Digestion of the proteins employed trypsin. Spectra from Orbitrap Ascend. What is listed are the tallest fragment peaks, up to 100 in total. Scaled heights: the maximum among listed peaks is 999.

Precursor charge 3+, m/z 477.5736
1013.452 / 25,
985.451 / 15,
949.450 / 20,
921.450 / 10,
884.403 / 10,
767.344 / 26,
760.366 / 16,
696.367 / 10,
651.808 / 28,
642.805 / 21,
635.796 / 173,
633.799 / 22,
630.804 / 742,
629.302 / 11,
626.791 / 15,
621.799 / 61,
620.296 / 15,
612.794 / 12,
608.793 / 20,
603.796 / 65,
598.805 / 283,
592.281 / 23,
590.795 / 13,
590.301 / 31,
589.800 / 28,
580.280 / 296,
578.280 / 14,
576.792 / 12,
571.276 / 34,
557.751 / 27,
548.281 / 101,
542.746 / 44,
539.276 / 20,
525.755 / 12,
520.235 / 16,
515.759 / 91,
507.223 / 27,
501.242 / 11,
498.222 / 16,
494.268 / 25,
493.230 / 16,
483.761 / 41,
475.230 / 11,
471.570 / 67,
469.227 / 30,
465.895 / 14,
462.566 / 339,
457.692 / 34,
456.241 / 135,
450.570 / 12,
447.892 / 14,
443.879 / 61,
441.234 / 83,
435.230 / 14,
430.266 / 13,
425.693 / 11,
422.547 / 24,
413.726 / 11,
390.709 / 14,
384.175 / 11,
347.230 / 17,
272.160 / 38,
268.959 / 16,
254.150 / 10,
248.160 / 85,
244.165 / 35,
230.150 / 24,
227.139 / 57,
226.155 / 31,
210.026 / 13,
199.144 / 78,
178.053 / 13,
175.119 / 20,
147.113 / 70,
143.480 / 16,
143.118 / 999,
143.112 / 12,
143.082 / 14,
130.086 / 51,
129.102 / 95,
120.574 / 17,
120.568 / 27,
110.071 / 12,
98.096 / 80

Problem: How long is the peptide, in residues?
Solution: A total of 11 residues.

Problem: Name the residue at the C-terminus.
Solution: Residue: lysine (K).

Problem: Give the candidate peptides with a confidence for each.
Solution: (+57.02)-LTENRHEM(+15.99)VTK (0.85)

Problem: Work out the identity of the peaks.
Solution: a1 = 143.12, y10^2 = 630.80, y9^2 = 580.28, y10-CH4SO^2 = 598.81, parent-CH4SO^3 = 456.24, y9-CH4SO^2 = 548.28, y1-H2O = 129.10, y8^2 = 515.76, y2 = 248.16, y1 = 147.11, parent-H2O^3 = 471.57, y10-H2O^2 = 621.80, y1-NH3 = 130.09, b8^2 = 542.75, y8-CH4SO^2 = 483.76, b2 = 272.16, a2 = 244.17, y9-H2O^2 = 571.28, b7^2 = 469.23, y4 = 494.27, y2-H2O = 230.15, b9^2 = 592.28, b10-H2O^2 = 633.80, b10^2 = 642.81, y3 = 347.23, y6 = 760.37, b4-NH3 = 498.22, y4-CH4SO = 430.27, immonium H = 110.07, internal TENR = 501.24, b2-H2O = 254.15, y6-CH4SO = 696.37